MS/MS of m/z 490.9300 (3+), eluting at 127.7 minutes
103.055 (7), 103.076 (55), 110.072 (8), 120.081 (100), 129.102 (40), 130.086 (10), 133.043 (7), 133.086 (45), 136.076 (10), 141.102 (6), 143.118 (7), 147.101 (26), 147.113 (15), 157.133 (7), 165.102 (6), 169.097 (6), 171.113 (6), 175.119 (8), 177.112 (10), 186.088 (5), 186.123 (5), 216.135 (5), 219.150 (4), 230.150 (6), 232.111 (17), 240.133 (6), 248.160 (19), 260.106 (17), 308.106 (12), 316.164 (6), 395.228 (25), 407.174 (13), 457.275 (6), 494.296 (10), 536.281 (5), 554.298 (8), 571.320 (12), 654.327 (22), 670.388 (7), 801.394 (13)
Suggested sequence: SKGLANVFC(+57.02)VFTK
Match probability: 99%
Runners-up: none
Mods: carbamidomethylation on C9
Molecular formula: C67H107N17O18S
Calculated mass: 1469.7701 Da
Precursor mass error: -1.3 ppm
Bond coverage: 9 of 12
From protein: Tumor necrosis factor alpha-induced protein 2 (TNFAIP2, Q03169)
Residues: 37-49
Protein's organism: Homo sapiens
Precursor neutral mass: 1469.768 Da
Residues whose order the peaks leave open: S1-K2, G3-A5
Assigned peaks:
103.055 7 n/a
103.076 55 n/a
110.072 8 n/a
120.081 100 imm F
129.102 40 y1-H2O
130.086 10 y1-NH3
133.043 7 imm C(cam)
133.086 45 n/a
136.076 10 n/a
141.102 6 n/a
143.118 7 internal-GL-CO
147.101 26 n/a
147.113 15 y1
157.133 7 n/a
165.102 6 n/a
169.097 6 n/a
171.113 6 internal-GL
175.119 8 n/a
177.112 10 n/a
186.088 5 internal-AN
186.123 5 internal-KG
216.135 5 b2
219.150 4 n/a
230.150 6 y2-H2O
232.111 17 internal-C(+57.02)V-CO
240.133 6 n/a
248.160 19 y2
260.106 17 internal-C(+57.02)V
308.106 12 internal-FC(+57.02)
316.164 6 n/a
395.228 25 y3
407.174 13 internal-VFC(+57.02)
457.275 6 b5
494.296 10 y4
536.281 5 n/a
554.298 8 b6-NH3
571.320 12 b6
654.327 22 y5
670.388 7 b7
801.394 13 y6

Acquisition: Sample: Homo sapiens. Proteome study of primary human endothelial cells and fibroblasts activated with interleukin 1-beta, fractionated into secreted, cytoplasmic and nuclear proteins to define cell type-specific inflammatory signatures. This dataset holds the cytoplasmic fraction of stimulated dermal fibroblasts only. For digestion, trypsin was used. Fragment ions were generated by HCD.